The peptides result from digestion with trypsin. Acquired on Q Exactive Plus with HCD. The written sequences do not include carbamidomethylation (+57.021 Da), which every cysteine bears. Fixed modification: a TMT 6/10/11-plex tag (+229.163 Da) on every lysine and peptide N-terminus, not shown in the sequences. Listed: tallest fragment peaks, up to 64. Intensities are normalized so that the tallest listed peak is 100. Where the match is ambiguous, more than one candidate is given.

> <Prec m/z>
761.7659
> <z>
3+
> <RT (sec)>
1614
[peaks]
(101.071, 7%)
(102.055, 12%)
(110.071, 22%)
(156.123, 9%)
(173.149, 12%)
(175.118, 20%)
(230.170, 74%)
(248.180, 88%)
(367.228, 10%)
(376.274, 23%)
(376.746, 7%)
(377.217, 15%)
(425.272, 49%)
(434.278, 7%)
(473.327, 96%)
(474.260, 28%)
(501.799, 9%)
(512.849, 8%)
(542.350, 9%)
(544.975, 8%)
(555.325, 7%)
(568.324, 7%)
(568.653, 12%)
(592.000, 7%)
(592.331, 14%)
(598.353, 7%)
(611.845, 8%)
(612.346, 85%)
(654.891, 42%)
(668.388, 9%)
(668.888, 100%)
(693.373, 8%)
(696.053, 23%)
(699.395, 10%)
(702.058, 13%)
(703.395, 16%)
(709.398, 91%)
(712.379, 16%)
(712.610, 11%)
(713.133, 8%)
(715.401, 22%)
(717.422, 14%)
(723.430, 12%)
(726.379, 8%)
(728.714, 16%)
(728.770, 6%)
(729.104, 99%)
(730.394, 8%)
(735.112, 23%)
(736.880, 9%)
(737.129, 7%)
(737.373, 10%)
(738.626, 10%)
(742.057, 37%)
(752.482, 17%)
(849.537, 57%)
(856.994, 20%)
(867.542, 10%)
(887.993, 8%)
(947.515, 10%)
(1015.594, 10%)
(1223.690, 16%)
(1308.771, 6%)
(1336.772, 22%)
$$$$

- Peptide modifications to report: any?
  Yes, the following: phosphorylation on S12.

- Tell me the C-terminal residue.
  Lysine, i.e. K.

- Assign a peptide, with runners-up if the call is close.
  HAGKEQNIPPIS(+79.97)PK [99%]

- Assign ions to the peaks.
  101.071: imm. Q
102.055: imm. E
110.071: imm. H
230.170: intact tag
367.228: b_1
376.274: y_1
376.746: y_5-H3PO4++
425.272: y_6-H3PO4++
473.327: y_2
474.260: y_6++
542.350: y_3-H3PO4
555.325: b_6++
612.346: b_7++
668.888: b_8++
729.104: precursor-H3PO4+++
752.482: y_5-H3PO4
849.537: y_6-H3PO4
856.994: b_12-H3PO4++
947.515: y_6
1223.690: b_7
1308.771: a_8
1336.772: b_8

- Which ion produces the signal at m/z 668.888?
  Ion: b_8++. m/z: 668.888. Corresponds to the first 8 residues (HAGKEQNI), charge 2+.

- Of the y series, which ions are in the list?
  y1, y2 and y6.

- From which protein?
  La ribonucleoprotein 4Aa (larp4aa, E9QDP4), residues 774 to 787.

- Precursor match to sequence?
  Calc. m/z 761.7658, error +0.1 ppm.